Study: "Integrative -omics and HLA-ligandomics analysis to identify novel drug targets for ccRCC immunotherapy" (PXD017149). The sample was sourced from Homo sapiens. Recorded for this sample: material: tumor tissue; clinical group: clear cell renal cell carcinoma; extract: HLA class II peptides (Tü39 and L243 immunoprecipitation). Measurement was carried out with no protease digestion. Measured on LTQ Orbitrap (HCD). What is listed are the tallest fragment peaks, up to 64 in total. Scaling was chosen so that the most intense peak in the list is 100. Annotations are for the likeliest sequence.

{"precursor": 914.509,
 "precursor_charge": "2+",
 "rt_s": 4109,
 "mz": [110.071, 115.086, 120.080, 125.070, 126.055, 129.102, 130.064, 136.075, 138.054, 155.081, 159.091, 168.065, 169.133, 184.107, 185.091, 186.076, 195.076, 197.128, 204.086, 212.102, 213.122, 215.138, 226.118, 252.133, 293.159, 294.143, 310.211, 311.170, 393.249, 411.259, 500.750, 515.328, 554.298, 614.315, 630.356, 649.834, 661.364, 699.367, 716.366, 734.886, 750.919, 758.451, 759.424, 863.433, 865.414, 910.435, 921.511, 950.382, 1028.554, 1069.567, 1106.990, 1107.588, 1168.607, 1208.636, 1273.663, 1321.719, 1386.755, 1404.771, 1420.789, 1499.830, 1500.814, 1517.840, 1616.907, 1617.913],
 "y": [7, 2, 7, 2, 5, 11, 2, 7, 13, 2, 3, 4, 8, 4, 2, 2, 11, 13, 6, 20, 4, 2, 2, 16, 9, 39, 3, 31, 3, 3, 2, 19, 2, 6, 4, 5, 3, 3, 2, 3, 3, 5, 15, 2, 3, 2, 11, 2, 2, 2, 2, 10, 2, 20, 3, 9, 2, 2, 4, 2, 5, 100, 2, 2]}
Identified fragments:
mz,ion
515.33,y4
630.36,y5 +D
758.45,y6 +K
921.51,y7 +Y
1107.59,y8 +W
554.30,y8 2+
1208.64,y9 +T
1321.72,y10 +I
661.36,y10 2+
1420.79,y11 +V
1517.84,y12 +P
759.42,y12 2+
1616.91,y13 +V
212.10,b2 +NP
311.17,b3 +V
1499.83,y12-H2O
1500.81,y12-NH3
195.08,b2-NH3
293.16,b3-H2O
294.14,b3-NH3
184.11,a2
169.13,internal-PV-CO
197.13,internal-PV
215.14,internal-IT
310.21,internal-PVI
393.25,internal-PVPV
411.26,internal-PVIT
136.08,imm(Y)
159.09,imm(W)
1617.91,y13 M+1
Peptide call: NPVPVITWYKDNRLL
Certainty: secure, 99%
Formula: C86H134N22O22 | Calculated mass: 1827.0043 Da | Backbone bonds with an ion: 10 of 14 | Protein: Hemicentin-1 (HMCN1, Q96RW7) | Species: Homo sapiens | Order taken from the database: N1-P2, N12-L15